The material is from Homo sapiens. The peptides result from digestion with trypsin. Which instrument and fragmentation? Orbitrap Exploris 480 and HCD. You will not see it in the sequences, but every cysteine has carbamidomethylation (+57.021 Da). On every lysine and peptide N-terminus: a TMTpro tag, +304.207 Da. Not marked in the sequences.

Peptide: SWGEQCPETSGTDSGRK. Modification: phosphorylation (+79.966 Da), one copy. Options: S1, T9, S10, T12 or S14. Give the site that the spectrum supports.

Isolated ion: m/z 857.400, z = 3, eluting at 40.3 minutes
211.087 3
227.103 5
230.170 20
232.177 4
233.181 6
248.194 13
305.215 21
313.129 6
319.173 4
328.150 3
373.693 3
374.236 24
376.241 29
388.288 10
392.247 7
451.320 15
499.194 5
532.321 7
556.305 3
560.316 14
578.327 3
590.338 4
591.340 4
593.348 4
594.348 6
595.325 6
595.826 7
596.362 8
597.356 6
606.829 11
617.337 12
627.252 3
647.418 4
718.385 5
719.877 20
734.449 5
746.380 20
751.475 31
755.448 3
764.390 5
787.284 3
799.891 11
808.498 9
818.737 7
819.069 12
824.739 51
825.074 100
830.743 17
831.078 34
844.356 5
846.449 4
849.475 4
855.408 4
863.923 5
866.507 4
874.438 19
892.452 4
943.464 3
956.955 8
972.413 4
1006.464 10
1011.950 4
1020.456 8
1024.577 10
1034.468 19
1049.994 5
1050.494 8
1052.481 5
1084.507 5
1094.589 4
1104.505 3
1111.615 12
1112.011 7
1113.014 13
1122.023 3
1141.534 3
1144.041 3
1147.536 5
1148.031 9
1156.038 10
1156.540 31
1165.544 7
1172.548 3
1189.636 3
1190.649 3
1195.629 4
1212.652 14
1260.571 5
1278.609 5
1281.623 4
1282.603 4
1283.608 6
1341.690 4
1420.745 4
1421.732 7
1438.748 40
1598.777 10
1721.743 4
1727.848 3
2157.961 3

S1 fits y11++ at 719.877, y9 at 1212.652 and y11 at 1438.748; the alternative, T9, fails to. Checked against y11++ at 719.877, y9 at 1212.652 and y11 at 1438.748: S1 fits, no fit for S10. The fragment evidence, y11++ at 719.877, y9 at 1212.652 and y11 at 1438.748, agrees with S1 but not with T12. S(+79.97)WGEQCPETSGTDSGRK, modified at S1.

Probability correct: 99%
Fragment assignments: int PE = 227.103, intact tag = 305.215, int PET = 328.150, y4++ = 376.241, y1 = 451.320, y8++ = 556.305, b2-H3PO4 = 560.316, y9++ = 606.829, b3-H3PO4 = 617.337, y3-NH3 = 647.418, y11++ = 719.877, y4-NH3 = 734.449, b4-H3PO4 = 746.380, y4 = 751.475, y12++ = 799.891, p-H3PO4+++ = 824.739, p-H3PO4+++ isotope = 825.074, b4 = 844.356, y5-NH3 = 849.475, y13-NH3++ = 855.408, y13++ = 863.923, y5 = 866.507, b5-H3PO4 = 874.438, y15++ = 956.955, b5 = 972.413, y7 = 1024.577, b6-H3PO4 = 1034.468, y16++ = 1049.994, y16++ isotope = 1050.494, y9-NH3 = 1195.629, y9 = 1212.652, b8-H3PO4 = 1260.571, y10 = 1341.690, y11-H2O = 1420.745, y11-NH3 = 1421.732, y11 = 1438.748, y12 = 1598.777, b13-H3PO4 = 1721.743